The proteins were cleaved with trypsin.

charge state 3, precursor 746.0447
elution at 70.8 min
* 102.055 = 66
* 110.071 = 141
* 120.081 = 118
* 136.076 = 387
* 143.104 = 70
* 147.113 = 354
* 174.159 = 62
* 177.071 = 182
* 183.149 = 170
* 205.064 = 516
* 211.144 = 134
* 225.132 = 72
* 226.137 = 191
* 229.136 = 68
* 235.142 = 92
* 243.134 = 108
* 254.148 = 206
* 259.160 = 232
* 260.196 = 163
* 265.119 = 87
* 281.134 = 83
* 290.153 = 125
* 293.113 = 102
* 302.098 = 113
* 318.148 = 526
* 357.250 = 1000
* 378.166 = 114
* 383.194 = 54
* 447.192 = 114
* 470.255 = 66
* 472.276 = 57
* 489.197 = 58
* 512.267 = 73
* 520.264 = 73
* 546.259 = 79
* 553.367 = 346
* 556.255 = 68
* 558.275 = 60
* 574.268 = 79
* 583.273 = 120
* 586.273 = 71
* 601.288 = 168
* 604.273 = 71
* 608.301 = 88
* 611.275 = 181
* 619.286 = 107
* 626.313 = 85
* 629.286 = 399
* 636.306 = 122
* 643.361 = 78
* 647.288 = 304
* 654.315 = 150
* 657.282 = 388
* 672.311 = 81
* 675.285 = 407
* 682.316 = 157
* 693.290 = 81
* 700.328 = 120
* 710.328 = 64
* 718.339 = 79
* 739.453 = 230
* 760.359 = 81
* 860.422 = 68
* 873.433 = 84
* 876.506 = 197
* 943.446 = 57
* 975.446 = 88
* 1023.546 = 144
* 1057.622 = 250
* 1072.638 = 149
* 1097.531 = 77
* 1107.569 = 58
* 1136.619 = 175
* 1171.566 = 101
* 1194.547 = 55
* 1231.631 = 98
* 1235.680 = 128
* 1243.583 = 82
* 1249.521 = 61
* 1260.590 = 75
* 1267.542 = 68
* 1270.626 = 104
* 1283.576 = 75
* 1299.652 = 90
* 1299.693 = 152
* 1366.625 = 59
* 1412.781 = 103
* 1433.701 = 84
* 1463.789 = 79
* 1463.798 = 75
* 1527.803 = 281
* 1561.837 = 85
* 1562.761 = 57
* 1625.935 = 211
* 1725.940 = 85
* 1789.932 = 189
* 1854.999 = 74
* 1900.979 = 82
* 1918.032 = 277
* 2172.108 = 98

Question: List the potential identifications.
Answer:
* M(ox)GLEYVDLYLM(ox)HWPVPLK	0.99

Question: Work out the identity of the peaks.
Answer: y1 +K (147.113), y2 +L (260.196), y3 +P (357.250), y5 +PV (553.367), y6 +W (739.453), y7 +H (876.506), y8 +M(ox) (1023.546), y9 +L (1136.619), y10 +Y (1299.693), y11 +L (1412.781), y12 +D (1527.803), y14 +YV (1789.932), b2 +M(ox)G (205.064), b3 +L (318.148), b4 +E (447.192), y9-CH4SO (1072.638), y12-CH4SO (1463.798), y14-CH4SO (1725.940), y15-H2O (1900.979), b3-CH4SO (254.148), b4-CH4SO (383.194), b5-CH4SO (546.259), b8-CH4SO (873.433), a2 (177.071), a3 (290.153), internal-YVD (378.166), internal-HWPV (520.264), Imm-E (102.055), Imm-H (110.071), Imm-Y (136.076)

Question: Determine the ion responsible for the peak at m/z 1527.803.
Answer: Ion: y12. m/z: 1527.803. Corresponds to the last 12 residues (DLYLMHWPVPLK), charge 1+.

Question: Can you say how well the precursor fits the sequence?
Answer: The calculated m/z is 746.0442, so the error is +0.6 ppm.